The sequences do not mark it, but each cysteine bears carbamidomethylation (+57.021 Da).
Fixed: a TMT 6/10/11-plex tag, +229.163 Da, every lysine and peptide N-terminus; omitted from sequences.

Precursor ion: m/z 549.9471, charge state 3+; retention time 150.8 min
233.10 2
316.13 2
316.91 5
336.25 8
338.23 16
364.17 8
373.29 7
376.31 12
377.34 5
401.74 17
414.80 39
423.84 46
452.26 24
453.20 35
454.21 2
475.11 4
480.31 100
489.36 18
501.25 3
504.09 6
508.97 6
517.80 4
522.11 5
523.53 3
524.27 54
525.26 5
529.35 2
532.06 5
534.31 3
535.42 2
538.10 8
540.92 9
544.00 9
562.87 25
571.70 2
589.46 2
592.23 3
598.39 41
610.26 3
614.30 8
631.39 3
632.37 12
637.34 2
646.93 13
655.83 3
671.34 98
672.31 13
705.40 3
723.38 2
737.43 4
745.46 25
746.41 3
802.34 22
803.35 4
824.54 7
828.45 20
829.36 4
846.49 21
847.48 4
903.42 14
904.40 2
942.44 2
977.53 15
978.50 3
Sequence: DISSITMFADYR - 99%
Chemical formula: C70[13C]4H115N16[15N]O23S
Calculated mass: 1646.8177 Da
Share of listed intensity explained: 85%
Bonds covered: 8 of 11
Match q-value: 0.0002
From protein: Queuosine 5'-phosphate N-glycosylase/hydrolase (QNG1, Q5T6V5)
Residues: 230-241
Order not fixed by the main ion series: D1-S4
Fragment annotation:
233.10 2 unknown
316.13 2 unknown
316.91 5 unknown
336.25 8 y5++
338.23 16 y2
364.17 8 unknown
373.29 7 unknown
376.31 12 unknown
377.34 5 unknown
401.74 17 y6++
414.80 39 b6-H2O++
423.84 46 b6++
452.26 24 y7++
453.20 35 y3
454.21 2 y3 M+1
475.11 4 unknown
480.31 100 b7-H2O++
489.36 18 b7++
501.25 3 unknown
504.09 6 unknown
508.97 6 y8++
517.80 4 unknown
522.11 5 unknown
523.53 3 unknown
524.27 54 y4
525.26 5 y4 M+1
529.35 2 unknown
532.06 5 unknown
534.31 3 unknown
535.42 2 unknown
538.10 8 unknown
540.92 9 unknown
544.00 9 unknown
562.87 25 b8++
571.70 2 unknown
589.46 2 unknown
592.23 3 unknown
598.39 41 b9++
610.26 3 unknown
614.30 8 b4-H2O
631.39 3 unknown
632.37 12 b4
637.34 2 unknown
646.93 13 b10-H2O++
655.83 3 b10++
671.34 98 y5
672.31 13 y5 M+1
705.40 3 unknown
723.38 2 unknown
737.43 4 b11++
745.46 25 b5
746.41 3 b5 M+1
802.34 22 y6
803.35 4 y6 M+1
824.54 7 unknown
828.45 20 b6-H2O
829.36 4 b6-H2O M+1
846.49 21 b6
847.48 4 b6 M+1
903.42 14 y7
904.40 2 y7 M+1
942.44 2 unknown
977.53 15 b7
978.50 3 b7 M+1

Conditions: The sample was sourced from Homo sapiens. Digested with trypsin. Spectra from Orbitrap Fusion Lumos, fragmentation method CID. The fragment scans are low resolution (about ±0.5 m/z).